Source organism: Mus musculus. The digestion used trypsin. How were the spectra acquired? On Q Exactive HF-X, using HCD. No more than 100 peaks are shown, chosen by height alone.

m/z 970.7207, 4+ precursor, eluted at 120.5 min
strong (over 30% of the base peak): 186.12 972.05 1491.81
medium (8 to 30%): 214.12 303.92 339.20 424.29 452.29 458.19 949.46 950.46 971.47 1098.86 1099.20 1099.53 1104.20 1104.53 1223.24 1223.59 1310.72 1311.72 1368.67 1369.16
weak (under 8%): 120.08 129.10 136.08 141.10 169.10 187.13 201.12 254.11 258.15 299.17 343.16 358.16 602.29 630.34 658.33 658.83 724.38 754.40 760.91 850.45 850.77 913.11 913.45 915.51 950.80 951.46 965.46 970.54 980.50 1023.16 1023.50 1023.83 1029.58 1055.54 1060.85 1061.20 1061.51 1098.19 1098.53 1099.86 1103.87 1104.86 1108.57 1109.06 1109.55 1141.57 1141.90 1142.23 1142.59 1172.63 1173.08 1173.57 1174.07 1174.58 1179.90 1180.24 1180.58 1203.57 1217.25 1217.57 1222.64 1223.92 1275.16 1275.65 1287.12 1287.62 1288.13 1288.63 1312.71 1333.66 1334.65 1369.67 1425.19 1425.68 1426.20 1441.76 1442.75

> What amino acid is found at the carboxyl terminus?
K, that is, lysine.

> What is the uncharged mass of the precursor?
With 1.00728 as the proton mass, (m/z − 1.00728) × 4 = 3878.854 Da.

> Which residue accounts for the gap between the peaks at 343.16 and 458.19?
Difference 115.03, in line with aspartate (D) (residue mass 115.03).

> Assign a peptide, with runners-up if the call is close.
NVEDIELW[+31.9898]LYEVEGHLASDDYGKDLTNVQNLQK
How sure: 85%
Alternatives: nothing close

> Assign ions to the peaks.
y1-H2O	129.10
imm. Y	136.08
a2	186.12
a2 M+1	187.13
b2	214.12
y2-NH3	258.15
b3	343.16
int EDI	358.16
b4	458.19
y13++	760.91
y26+++	1023.16
y26+++ M+1	1023.50
y26+++ M+2	1023.83
y27+++	1060.85
y28+++	1103.87
y28+++ M+1	1104.20
y28+++ M+2	1104.53
y28+++ M+3	1104.86
y20++	1108.57
y20++ M+1	1109.06
y29+++	1141.57
y29+++ M+1	1141.90
y29+++ M+2	1142.23
y10	1172.63
y21++	1173.08
y21++ M+1	1173.57
y21++ M+2	1174.07
y21++ M+3	1174.58
y30+++	1179.90
y30+++ M+1	1180.24
y30+++ M+2	1180.58
y23++	1287.12
y23++ M+1	1287.62
y23++ M+2	1288.13
y23++ M+3	1288.63
y24++	1368.67
y25++	1425.19